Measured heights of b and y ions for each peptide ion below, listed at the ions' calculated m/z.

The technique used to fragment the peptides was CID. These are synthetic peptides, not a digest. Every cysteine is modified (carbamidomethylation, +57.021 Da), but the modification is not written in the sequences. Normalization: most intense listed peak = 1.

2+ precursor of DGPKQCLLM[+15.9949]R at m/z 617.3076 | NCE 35
(435.238 0.01) y3
(482.757 0.05) y7 2+
(526.262 0.02) b5
(531.283 0.08) y8 2+
(548.323 0.01) y4
(559.794 1.00) y9 2+
(708.353 0.06) y5
(836.412 0.08) y6

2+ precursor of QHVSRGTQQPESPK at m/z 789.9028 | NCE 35
(244.166 0.07) y2
(331.198 0.40) y3
(557.293 1.00) y5
(608.326 0.20) b5
(668.324 0.20) b12 2+
(716.850 0.20) b13 2+
(766.395 0.20) b7
(894.454 0.13) b8
(971.479 0.13) y9
(1022.513 0.67) b9
(1214.612 0.27) y11
(1248.608 0.40) b11
(1313.681 0.13) y12
(1335.640 0.20) b12

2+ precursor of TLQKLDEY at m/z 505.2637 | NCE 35
(182.081 0.60) y1
(292.692 0.04) b5 2+
(311.124 0.06) y2
(343.198 0.03) b3
(350.205 0.16) b6 2+
(398.198 0.06) y6 2+
(414.727 1.00) b7 2+
(584.377 0.01) b5
(667.330 0.01) y5
(699.404 0.10) b6
(828.446 0.94) b7

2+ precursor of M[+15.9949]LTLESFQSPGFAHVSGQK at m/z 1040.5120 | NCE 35
(419.225 0.14) y4
(518.293 0.07) y5
(604.301 0.07) b5
(655.352 0.20) y6
(691.333 0.05) b6
(726.389 0.18) y7
(738.865 0.05) y14 2+
(803.386 0.05) y15 2+
(838.401 0.05) b7
(859.928 0.07) y16 2+
(873.458 0.05) y8
(910.452 0.16) y17 2+
(930.479 0.11) y9
(966.460 0.11) b8
(967.459 0.09) b18 2+
(1027.532 1.00) y10
(1053.492 0.07) b9
(1114.564 0.75) y11
(1207.566 0.05) b11
(1242.623 0.20) y12
(1354.635 0.05) b12
(1389.691 0.25) y13
(1425.672 0.07) b13
(1476.723 0.43) y14
(1562.731 0.09) b14
(1605.766 0.16) y15
(1661.799 0.16) b15
(1718.850 0.07) y16
(1748.831 0.05) b16

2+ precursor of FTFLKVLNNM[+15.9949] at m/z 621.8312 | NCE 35
(249.123 0.10) b2
(280.096 0.15) y2
(394.139 0.55) y3
(396.192 0.08) b3
(482.287 0.04) b8 2+
(497.773 0.15) y8 2+
(507.223 0.19) y4
(509.276 0.15) b4
(539.308 0.08) b9 2+
(548.297 0.09) y9 2+
(606.292 0.19) y5
(637.371 0.08) b5
(734.387 0.40) y6
(736.439 0.22) b6
(847.471 0.20) y7
(849.523 1.00) b7
(963.566 0.26) b8
(994.539 0.37) y8
(1077.609 0.10) b9
(1095.587 0.05) y9

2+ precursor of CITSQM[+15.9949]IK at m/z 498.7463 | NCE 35
(147.113 0.01) y1
(260.197 0.01) y2
(274.122 0.24) b2
(362.189 0.03) y6 2+
(375.170 0.08) b3
(407.232 0.03) y3
(535.291 0.05) y4
(590.260 0.01) b5
(622.323 0.17) y5
(723.371 1.00) y6
(737.296 0.02) b6
(850.380 0.06) b7

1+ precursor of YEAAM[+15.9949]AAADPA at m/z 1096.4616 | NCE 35
(582.223 0.04) b5
(653.260 0.06) b6
(724.297 0.13) b7
(795.334 0.18) b8
(910.361 1.00) b9
(1007.414 0.01) b10

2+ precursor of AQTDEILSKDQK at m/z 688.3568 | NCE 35
(200.103 0.04) b2
(275.171 0.26) y2
(301.151 0.03) b3
(390.198 0.14) y3
(416.178 0.05) b4
(480.772 0.03) y8 2+
(518.293 0.10) y4
(538.285 0.03) y9 2+
(545.220 0.06) b5
(551.275 0.02) b10 2+
(588.809 0.38) y10 2+
(605.325 0.42) y5
(615.304 0.02) b11 2+
(652.838 0.07) y11 2+
(658.304 0.10) b6
(718.409 0.36) y6
(771.388 0.07) b7
(831.493 0.20) y7
(858.420 0.05) b8
(960.536 0.22) y8
(986.515 0.06) b9
(1075.563 0.14) y9
(1101.542 1.00) b10
(1176.611 0.32) y10
(1229.601 0.11) b11

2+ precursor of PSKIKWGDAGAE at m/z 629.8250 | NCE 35
(185.092 0.01) b2
(219.098 0.04) y2
(276.119 0.04) y3
(313.187 0.16) b3
(347.156 0.14) y4
(399.237 0.05) b7 2+
(417.193 0.02) y8 2+
(426.271 0.42) b4
(456.751 0.04) b8 2+
(462.183 0.05) y5
(473.735 0.02) y9 2+
(492.269 0.18) b9 2+
(519.205 0.13) y6
(520.780 0.15) b10 2+
(537.783 0.43) y10 2+
(554.366 0.22) b5
(556.298 1.00) b11 2+
(581.299 0.19) y11 2+
(705.284 0.37) y7
(740.445 0.18) b6
(797.467 0.08) b7
(833.379 0.52) y8
(912.494 0.31) b8
(946.463 0.42) y9
(983.531 0.16) b9
(1040.552 0.07) b10
(1074.558 0.10) y10
(1111.589 0.07) b11
(1161.590 0.09) y11

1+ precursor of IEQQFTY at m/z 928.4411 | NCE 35
(371.193 0.09) b3
(499.251 0.24) b4
(558.256 0.12) y4
(646.320 1.00) b5
(686.314 0.20) y5
(747.367 0.97) b6
(815.357 0.02) y6

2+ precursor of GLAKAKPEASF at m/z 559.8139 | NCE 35
(166.086 0.04) y1
(171.113 0.17) b2
(242.150 0.07) b3
(253.118 0.11) y2
(324.155 0.07) y3
(370.245 0.09) b4
(375.195 0.03) y7 2+
(398.240 0.04) b8 2+
(433.758 0.19) b9 2+
(439.243 0.29) y8 2+
(441.282 0.28) b5
(453.198 0.04) y4
(474.761 0.63) y9 2+
(477.274 0.53) b10 2+
(531.303 0.09) y10 2+
(550.251 1.00) y5
(569.377 0.11) b6
(678.346 0.29) y6
(749.383 0.76) y7
(795.472 0.17) b8
(866.509 0.23) b9
(877.478 0.20) y8
(948.515 0.16) y9
(953.541 0.08) b10

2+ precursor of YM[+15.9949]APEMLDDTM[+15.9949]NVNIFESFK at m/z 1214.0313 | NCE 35
(381.213 0.15) y3
(382.143 0.13) b3
(510.256 0.15) y4
(608.238 0.09) b5
(657.324 0.83) y5
(739.279 0.17) b6
(770.408 0.24) y6
(788.353 0.09) y13 2+
(852.363 0.41) b7
(884.451 1.00) y7
(967.390 0.26) b8
(974.937 0.02) y16 2+
(983.520 0.17) y8
(1058.982 0.22) y18 2+
(1082.417 0.30) b9
(1097.563 0.37) y9
(1132.500 0.15) y19 2+
(1183.465 0.41) b10
(1244.598 0.17) y10
(1330.500 0.09) b11
(1345.646 0.48) y11
(1444.543 0.09) b12
(1460.673 0.41) y12
(1543.611 0.28) b13
(1575.700 0.70) y13
(1657.654 0.11) b14
(1688.784 0.20) y14
(1770.738 0.20) b15
(1819.824 0.09) y15
(1917.807 0.02) b16

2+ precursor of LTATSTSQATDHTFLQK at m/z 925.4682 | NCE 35
(388.255 0.14) y3
(495.256 0.06) y8 2+
(530.775 0.08) y9 2+
(575.304 0.08) b6
(607.786 0.11) b12 2+
(636.372 0.08) y5
(638.320 0.06) y11 2+
(688.844 0.14) y12 2+
(731.844 0.08) b14 2+
(732.360 0.11) y13 2+
(773.430 0.47) y6
(782.884 0.47) y14 2+
(788.386 0.14) b15 2+
(790.394 0.06) b8
(818.402 0.14) y15 2+
(852.415 0.44) b16 2+
(861.431 1.00) b9
(868.926 0.08) y16 2+
(888.457 0.28) y7
(989.505 0.25) y8
(1060.542 0.33) y9
(1077.506 0.06) b11
(1188.601 0.22) y10
(1214.565 0.22) b12
(1275.633 0.28) y11
(1315.612 0.03) b13
(1376.680 0.28) y12
(1462.681 0.11) b14
(1463.713 0.22) y13
(1564.760 0.08) y14
(1575.765 0.22) b15
(1703.823 0.08) b16